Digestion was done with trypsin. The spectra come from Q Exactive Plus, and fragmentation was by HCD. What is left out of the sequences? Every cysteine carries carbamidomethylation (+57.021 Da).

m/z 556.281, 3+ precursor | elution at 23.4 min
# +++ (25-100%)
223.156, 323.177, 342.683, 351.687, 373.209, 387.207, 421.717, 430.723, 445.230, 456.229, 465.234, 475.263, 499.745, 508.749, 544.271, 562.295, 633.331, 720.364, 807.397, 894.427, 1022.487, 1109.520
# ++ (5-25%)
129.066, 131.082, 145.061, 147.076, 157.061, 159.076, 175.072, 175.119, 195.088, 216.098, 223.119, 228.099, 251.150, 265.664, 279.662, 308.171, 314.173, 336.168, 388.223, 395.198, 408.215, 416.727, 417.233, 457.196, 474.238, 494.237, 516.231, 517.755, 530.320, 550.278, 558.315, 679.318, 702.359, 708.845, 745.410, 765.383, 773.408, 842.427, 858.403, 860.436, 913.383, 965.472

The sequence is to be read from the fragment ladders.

Precursor at m/z 556.281 and 3+, hence neutral mass 1665.821 Da.

y ions, from the C-terminus, starting at water plus a proton (19.018):
y1 175.119: +156.101 = R
y(n) 475.263: +300.144 = a gap of unknown composition
y(n) 562.295: +87.032 = S
y(n) 633.331: +71.036 = A
y(n) 720.364: +87.033 = S
y(n) 807.397: +87.033 = S
y(n) 894.427: +87.030 = S
y(n) 965.472: +71.045 = A
y(n) 1022.487: +57.015 = G
y(n) 1109.520: +87.033 = S
Gap between the last y ion and the whole peptide (MH+): 557.31 = a gap of unknown composition

Here is the b series, read from the N-terminus and starting from a proton (1.007):
b2 251.150: +250.143 = a mass that would fit H + L/I
b3 308.171: +57.021 = G
b4 445.230: +137.059 = H
b5 558.315: +113.085 = L/I
b(n) 773.408: +215.093 = a mass that would fit N + T, or Q + S
b(n) 860.436: +87.028 = S

Partial sequence: {250.143}GHLSGASSSAS{300.144}R. I and L are not distinguished.

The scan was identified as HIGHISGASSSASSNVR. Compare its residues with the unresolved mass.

250.143 = HI (calculated 250.143)
300.144 = SNV (calculated 300.143)
Peptide mass: 1665.818 Da (calculated).

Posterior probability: 99%
Fragment annotation:
  129.066 internal GA
  131.082 internal AS-CO
  145.061 internal SG
  147.076 internal SS-CO
  157.061 internal SS-H2O
  159.076 internal AS
  175.072 internal SS
  175.119 y1
  195.088 internal GH
  216.098 internal SGA
  223.119 b4²⁺
  223.156 a2
  251.150 b2
  279.662 b5²⁺
  308.171 b3
  314.173 b6-H2O²⁺
  323.177 b6²⁺
  342.683 b7-H2O²⁺
  351.687 b7²⁺
  387.207 b8²⁺
  395.198 y8-H2O²⁺
  417.233 a4
  421.717 b9-H2O²⁺
  430.723 b9²⁺
  445.230 b4
  465.234 b10-H2O²⁺
  474.238 b10²⁺
  475.263 y4
  508.749 b11-H2O²⁺
  517.755 b11²⁺
  530.320 a5
  544.271 b12-H2O²⁺
  550.278 precursor-H2O³⁺
  558.315 b5
  562.295 y5
  633.331 y6
  708.845 y15²⁺
  720.364 y7
  745.410 a8
  765.383 y16²⁺
  773.408 b8
  807.397 y8
  842.427 b9-H2O
  860.436 b9
  894.427 y9
  965.472 y10
  1022.487 y11
  1109.520 y12